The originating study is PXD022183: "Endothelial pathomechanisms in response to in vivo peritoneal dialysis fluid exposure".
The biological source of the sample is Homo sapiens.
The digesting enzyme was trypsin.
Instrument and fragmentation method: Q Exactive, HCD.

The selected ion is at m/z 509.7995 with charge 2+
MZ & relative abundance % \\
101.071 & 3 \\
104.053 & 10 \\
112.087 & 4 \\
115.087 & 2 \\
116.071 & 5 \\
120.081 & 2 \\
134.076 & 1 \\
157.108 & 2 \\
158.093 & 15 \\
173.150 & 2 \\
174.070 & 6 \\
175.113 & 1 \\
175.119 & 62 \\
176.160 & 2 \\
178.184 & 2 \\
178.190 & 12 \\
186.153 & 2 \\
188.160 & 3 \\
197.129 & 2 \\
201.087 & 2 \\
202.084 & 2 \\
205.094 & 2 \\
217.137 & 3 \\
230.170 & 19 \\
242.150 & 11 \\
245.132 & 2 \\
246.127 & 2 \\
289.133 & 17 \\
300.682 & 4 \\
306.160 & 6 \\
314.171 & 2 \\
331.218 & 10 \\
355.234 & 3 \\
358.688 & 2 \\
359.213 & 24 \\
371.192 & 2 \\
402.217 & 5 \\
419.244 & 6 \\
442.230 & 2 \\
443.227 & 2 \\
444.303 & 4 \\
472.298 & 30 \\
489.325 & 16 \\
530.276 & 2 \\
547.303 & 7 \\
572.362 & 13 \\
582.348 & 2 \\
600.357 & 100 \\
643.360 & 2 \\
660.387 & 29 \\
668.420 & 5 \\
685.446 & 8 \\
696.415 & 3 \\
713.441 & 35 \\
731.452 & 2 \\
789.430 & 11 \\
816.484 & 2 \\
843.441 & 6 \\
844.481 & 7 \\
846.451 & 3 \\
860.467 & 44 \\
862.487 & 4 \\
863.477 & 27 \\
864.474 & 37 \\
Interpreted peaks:
imm. M	104.053
imm. R-NH3	112.087
y1-H2O	157.108
y1-NH3	158.093
y1	175.119
internal LM-CO	217.137
cleaved tag	230.170
internal IGA	242.150
internal LM	245.132
y2-NH3	289.133
y2	306.160
a1	331.218
internal IGAL	355.234
b1	359.213
y3-NH3	402.217
y3	419.244
a2	444.303
b2	472.298
y5-NH3	530.276
y5	547.303
a4	572.362
b4-H2O	582.348
b4	600.357
y6-NH3	643.360
y6	660.387
a5	685.446
b5	713.441
a6	816.484
b6	844.481
Ranked matches: {"(tmt)-EIGALMR": "95%"}
Calculated monoisotopic mass: 1017.5844 Da
Matched intensity: 66%
Cleavages seen: 5 of 6
Neutral mass: 1017.584 Da
Cleavage: one end was not made by the enzyme
Stretches of unproven order: G3-A4